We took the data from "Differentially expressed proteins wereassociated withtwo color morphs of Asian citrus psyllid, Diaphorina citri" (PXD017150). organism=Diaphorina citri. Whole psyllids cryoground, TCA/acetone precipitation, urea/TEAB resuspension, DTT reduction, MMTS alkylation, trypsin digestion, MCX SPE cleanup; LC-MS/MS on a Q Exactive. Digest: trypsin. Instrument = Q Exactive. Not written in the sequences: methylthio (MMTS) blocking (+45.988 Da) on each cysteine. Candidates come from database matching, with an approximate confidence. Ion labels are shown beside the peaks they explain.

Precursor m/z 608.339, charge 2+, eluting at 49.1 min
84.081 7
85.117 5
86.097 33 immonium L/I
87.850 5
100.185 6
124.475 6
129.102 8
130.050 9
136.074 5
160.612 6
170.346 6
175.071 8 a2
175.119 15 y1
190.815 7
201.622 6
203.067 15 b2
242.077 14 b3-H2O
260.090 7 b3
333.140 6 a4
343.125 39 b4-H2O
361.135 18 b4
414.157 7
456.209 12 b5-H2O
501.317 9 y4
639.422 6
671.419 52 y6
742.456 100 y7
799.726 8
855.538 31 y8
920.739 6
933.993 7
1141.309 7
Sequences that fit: {"DSGTIAGLNVLR": 0.99}
Calculated monoisotopic mass: 1214.6619 Da | Explained intensity: 76% | Bond coverage: 7 of 11 | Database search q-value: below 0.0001 | Stretches of unproven order: D1-S2, G7-L8, N9-L11